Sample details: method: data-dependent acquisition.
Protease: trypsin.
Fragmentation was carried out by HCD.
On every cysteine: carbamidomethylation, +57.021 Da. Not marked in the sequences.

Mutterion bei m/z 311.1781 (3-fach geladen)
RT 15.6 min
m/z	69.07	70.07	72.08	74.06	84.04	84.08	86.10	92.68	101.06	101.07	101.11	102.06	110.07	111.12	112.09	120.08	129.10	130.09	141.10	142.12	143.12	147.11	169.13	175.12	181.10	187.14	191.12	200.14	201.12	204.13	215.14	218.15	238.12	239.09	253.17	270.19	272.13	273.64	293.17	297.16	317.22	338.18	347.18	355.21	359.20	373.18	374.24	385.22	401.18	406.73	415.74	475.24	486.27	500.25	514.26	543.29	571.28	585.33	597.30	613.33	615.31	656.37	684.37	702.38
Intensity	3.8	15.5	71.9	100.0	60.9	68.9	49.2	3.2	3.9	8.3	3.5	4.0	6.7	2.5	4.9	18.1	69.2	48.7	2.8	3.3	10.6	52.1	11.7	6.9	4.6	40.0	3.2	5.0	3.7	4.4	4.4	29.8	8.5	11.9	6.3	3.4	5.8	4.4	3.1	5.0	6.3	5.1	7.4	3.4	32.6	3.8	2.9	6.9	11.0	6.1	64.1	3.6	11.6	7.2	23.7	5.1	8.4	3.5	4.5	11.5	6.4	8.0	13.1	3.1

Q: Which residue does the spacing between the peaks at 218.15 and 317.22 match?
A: The gap equals 99.07 and corresponds to valine (V), which has a residue mass of 99.07.

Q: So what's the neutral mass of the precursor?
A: First m/z − 1.00728, then × 3: 930.512 Da.

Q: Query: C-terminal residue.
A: Lysine, i.e. K.

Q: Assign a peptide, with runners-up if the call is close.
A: TLRDEVAK, very high

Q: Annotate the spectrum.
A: 147.11 -> y1 | 74.06 -> y1++ | 218.15 -> y2 | 317.22 -> y3 | 359.20 -> y6++ | 415.74 -> y7++ | 215.14 -> b2 | 486.27 -> b4 | 615.31 -> b5 | 129.10 -> y1-H2O | 130.09 -> y1-NH3 | 200.14 -> y2-H2O | 201.12 -> y2-NH3 | 406.73 -> y7-H2O++ | 597.30 -> b5-H2O | 187.14 -> a2 | 270.19 -> internal LR | 272.13 -> internal RD | 385.22 -> internal LRD | 401.18 -> internal RDE | 500.25 -> internal RDEV | 514.26 -> internal LRDE | 72.08 -> imm V | 84.04 -> imm E-H2O | 84.08 -> imm K-NH3 | 86.10 -> imm L/I | 101.11 -> imm K | 102.06 -> imm E | 112.09 -> imm R-NH3

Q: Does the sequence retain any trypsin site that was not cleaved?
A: 1: after R3.

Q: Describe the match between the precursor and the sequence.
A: With a calculated m/z of 311.1784, the error comes to -1.0 ppm.

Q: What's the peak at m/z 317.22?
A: You are looking at y3 at m/z 317.22, which corresponds to the last 3 residues (VAK), charge 1+.

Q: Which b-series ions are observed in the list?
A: b2, b4 and b5.